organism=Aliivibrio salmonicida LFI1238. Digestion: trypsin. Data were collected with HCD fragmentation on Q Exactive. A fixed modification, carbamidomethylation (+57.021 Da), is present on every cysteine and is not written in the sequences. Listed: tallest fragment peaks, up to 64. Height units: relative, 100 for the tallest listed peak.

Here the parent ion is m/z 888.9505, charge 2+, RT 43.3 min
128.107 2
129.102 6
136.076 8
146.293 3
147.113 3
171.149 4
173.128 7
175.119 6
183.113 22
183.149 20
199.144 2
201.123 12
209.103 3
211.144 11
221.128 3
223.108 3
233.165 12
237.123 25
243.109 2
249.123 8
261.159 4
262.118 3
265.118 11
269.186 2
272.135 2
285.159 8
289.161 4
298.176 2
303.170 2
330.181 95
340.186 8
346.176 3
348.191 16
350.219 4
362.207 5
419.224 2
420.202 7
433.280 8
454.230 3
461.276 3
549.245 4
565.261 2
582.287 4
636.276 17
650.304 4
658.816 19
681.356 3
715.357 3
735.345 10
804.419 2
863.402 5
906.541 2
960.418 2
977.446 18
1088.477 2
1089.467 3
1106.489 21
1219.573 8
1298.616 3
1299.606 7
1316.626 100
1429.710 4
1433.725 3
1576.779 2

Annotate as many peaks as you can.
mz,ion
175.119,y_1 +R
289.161,y_2 +N
420.202,y_3 +M
549.245,y_4 +E
636.276,y_5 +S
735.345,y_6 +V
863.402,y_7 +Q
977.446,y_8 +N
1106.489,y_9 +E
1219.573,y_10 +I
1316.626,y_11 +P
658.816,y_11^2
1429.710,y_12 +L
715.357,y_12^2
1576.779,y_13 +F
201.123,b_2 +VT
348.191,b_3 +F
461.276,b_4 +L
272.135,y_2-NH3
960.418,y_8-NH3
1088.477,y_9-H2O
1089.467,y_9-NH3
1298.616,y_11-H2O
1299.606,y_11-NH3
650.304,y_11-NH3^2
183.113,b_2-H2O
330.181,b_3-H2O
173.128,a_2
433.280,a_4
183.149,internal LP-CO
211.144,internal LP
221.128,internal TF-CO
233.165,internal FL-CO
243.109,internal NQ
249.123,internal TF
261.159,internal FL
340.186,internal PIE
362.207,internal TFL
454.230,internal PIEN
582.287,internal PIENQ
681.356,internal PIENQV

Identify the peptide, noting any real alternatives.
VTFLPIENQVSEMNR, 99%